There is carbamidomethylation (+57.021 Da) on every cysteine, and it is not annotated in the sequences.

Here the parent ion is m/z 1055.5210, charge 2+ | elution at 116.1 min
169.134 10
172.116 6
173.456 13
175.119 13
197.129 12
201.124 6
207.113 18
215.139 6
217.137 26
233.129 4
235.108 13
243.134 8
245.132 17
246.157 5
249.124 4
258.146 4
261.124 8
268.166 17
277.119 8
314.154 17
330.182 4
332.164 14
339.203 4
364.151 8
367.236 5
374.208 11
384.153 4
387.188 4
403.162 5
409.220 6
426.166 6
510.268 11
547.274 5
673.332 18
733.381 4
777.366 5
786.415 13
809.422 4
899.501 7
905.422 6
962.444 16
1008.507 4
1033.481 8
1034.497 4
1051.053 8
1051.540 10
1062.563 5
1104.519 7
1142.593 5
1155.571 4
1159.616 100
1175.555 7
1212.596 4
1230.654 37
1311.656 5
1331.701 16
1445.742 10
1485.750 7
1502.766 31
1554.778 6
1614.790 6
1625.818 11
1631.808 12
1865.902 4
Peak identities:
- y1 +R, 175.119
- y2 +A, 246.157
- y3 +Y, 409.220
- y4 +T, 510.268
- y5 +Y, 673.332
- y6 +L, 786.415
- y7 +L, 899.501
- y8 +Y, 1062.563
- y9 +P, 1159.616
- y10 +A, 1230.654
- y11 +T, 1331.701
- y12 +N, 1445.742
- y13 +G, 1502.766
- y14 +E, 1631.808
- y16 +SF, 1865.902
- b2 +ML, 245.132
- b3 +S, 332.164
- y9-NH3, 1142.593
- y13-NH3, 1485.750
- y14-NH3, 1614.790
- b3-H2O, 314.154
- a2, 217.137
- internal LS, 201.124
- internal SF-CO, 207.113
- internal PY-CO, 233.129
- internal SF, 235.108
- internal FE-CO, 249.124
- internal PY, 261.124
- internal FE, 277.119
- internal SFE, 364.151
- internal PYL, 374.208
Peptide: MLSFEGNTAPYLLYTYAR 99%
Elemental formula: C98H144N22O28S | Theoretical neutral mass: 2109.0241 Da | Mass error: +1.6 ppm | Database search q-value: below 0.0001 | Taxon: Fusobacterium nucleatum | Measured neutral mass: 2109.027 Da

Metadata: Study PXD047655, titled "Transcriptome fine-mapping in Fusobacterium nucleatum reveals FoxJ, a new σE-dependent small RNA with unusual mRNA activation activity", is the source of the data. The sample was prepared from Fusobacterium nucleatum subsp. nucleatum ATCC 23726. Recorded for this sample: strain: ATCC 23726; material: cells; genome: NZ_CP028109.1. Protease: trypsin. Peptides were fragmented with HCD and the spectra were recorded on Orbitrap Fusion.